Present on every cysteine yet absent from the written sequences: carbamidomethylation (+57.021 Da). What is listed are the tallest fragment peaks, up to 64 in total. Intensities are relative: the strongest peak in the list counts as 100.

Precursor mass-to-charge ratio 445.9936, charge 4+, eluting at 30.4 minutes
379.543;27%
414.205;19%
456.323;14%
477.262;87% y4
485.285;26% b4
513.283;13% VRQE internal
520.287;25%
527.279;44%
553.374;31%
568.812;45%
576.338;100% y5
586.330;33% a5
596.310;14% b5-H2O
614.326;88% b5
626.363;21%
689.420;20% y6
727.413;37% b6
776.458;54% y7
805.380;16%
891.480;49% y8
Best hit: TVRQELYDSLVSKDK
Reliability: almost certain
Runners-up: none in contention
Elemental formula: C77H129N21O27; Calculated monoisotopic mass: 1779.9367 Da; Precursor error: +4.8 ppm; Share of listed intensity explained: 68%; Backbone bonds with an ion: 8 of 14; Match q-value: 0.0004; Observed mass: 1779.945 Da

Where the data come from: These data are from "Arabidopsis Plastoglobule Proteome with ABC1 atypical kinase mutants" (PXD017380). Sample from Arabidopsis thaliana. Sample details: strain: Col-0; time: 2.5 weeks growth; medium: soil, 16 hour photoperiod. Cleavage enzyme: trypsin. The data come from Q Exactive.